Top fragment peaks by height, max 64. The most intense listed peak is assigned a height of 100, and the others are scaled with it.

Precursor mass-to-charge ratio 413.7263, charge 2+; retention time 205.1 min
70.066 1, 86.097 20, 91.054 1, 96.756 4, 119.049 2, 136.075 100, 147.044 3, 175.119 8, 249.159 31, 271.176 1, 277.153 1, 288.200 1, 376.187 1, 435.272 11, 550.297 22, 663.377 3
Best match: YLQAGFK 80%; alternatively anything else 20%
Precursor neutral mass: 825.438 Da
Ions assigned:
immonium L/I: 86.097
immonium Y: 136.075
a2: 249.159
b2: 277.153
y5: 550.297
y6: 663.377

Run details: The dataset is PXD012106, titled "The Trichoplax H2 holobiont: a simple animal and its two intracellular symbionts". The specimen is from Trichoplax sp. H2. Recorded for this sample: material: whole animals. The proteins had been digested by trypsin. Peptides were fragmented with HCD and the spectra were recorded on Q Exactive.